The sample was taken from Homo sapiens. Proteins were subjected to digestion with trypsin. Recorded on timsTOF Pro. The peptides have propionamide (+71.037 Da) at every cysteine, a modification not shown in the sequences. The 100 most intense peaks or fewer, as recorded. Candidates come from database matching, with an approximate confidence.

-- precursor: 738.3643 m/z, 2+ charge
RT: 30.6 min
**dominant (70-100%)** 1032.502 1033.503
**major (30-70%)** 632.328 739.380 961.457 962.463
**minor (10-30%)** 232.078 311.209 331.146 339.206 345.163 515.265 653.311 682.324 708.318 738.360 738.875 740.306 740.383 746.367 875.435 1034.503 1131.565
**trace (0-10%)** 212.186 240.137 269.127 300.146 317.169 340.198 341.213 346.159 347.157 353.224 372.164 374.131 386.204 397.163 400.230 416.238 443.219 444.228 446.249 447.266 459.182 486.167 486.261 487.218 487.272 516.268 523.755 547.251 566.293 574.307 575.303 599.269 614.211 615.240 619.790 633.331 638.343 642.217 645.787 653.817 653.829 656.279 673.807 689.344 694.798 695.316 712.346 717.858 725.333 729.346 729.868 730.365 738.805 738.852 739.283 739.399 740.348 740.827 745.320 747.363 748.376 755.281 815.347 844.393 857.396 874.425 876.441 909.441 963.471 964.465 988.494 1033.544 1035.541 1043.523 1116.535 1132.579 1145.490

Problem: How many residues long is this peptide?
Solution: Peptide length = 14 residues.

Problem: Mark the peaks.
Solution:
* 575.30 = y5+
* 632.33 = y6+
* 746.37 = y7+
* 874.43 = y8+
* 961.46 = y9+
* 1032.50 = y10+
* 1131.57 = y11+
* 566.29 = y11++
* 653.31 = y12++
* 345.16 = b3+
* 444.23 = b4+
* 515.27 = b5+
* 844.39 = b8+
* 1145.49 = b11+
* 857.40 = y8-NH3+
* 712.35 = b7-H2O+
* 317.17 = a3+
* 487.27 = a5+
* 738.36 = precursor++
* 232.08 = int. GC
* 331.15 = int. GCV
* 386.20 = int. VASQ
* 516.27 = b5+ iso1
* 633.33 = y6+ iso1
* 653.82 = y12++ iso1
* 875.44 = y8+ iso1
* 876.44 = y8+ iso2
* 962.46 = y9+ iso1
* 963.47 = y9+ iso2
* 1033.50 = y10+ iso1
* 1034.50 = y10+ iso2

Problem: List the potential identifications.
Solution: LGCVASQNGEDAIK (confidence 99%)

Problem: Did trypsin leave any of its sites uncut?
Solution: None.